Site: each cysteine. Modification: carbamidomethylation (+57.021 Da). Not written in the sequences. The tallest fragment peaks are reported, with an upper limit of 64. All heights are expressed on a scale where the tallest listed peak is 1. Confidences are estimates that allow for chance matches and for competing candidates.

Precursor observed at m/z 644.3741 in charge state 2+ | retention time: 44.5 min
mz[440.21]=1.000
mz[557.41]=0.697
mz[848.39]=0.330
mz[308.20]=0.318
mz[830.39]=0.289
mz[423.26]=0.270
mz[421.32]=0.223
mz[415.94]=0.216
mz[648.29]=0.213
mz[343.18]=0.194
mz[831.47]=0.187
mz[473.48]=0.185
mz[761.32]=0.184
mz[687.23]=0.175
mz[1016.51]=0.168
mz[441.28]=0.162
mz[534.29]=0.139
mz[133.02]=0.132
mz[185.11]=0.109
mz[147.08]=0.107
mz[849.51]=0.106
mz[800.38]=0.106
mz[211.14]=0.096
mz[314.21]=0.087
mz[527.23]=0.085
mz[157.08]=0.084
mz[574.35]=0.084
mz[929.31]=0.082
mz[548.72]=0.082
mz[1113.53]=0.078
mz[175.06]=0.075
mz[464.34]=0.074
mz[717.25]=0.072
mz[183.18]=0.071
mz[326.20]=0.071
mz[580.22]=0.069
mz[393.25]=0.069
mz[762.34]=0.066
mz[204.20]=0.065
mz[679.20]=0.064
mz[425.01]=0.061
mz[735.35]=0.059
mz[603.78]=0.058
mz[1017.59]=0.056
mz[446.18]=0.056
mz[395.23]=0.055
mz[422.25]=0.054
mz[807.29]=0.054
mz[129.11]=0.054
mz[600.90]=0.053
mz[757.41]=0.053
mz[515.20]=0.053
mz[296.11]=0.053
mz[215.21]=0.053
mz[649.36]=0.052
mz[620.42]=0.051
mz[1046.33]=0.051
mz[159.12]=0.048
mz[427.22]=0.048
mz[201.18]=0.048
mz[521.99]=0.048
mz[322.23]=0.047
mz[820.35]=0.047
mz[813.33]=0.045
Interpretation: VAHILNISPPLN
P(correct): 99%
Mods: none
Formula: C59H98N16O16
Theoretical neutral mass: 1286.7347 Da
Explained intensity: 51%
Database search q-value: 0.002
Protein match: Hydroxysteroid dehydrogenase-like protein 2 (HSDL2, Q6YN16)
Measured neutral mass: 1286.734 Da
Peak assignments: 133.02: y(1), 308.20: b(3), 326.20: y(3)-17, 343.18: y(3), 393.25: a(4), 421.32: b(4), 423.26: y(4)-17, 440.21: y(4), 441.28: y(4)+i, 473.48: b(9)(2+), 527.23: y(5), 534.29: b(5), 620.42: a(6), 648.29: b(6), 649.36: b(6)+i, 761.32: b(7), 762.34: b(7)+i, 830.39: b(8)-18, 848.39: b(8), 849.51: b(8)+i

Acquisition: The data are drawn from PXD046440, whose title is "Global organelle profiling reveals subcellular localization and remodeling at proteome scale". The study's record names Homo sapiens and Human coronavirus OC43. Conditions of this sample: strain: HEK293; material: cells. The peptides result from digestion with trypsin. Instrument: Orbitrap Fusion Lumos; fragmentation: HCD. Fragment tolerance: 0.5 m/z.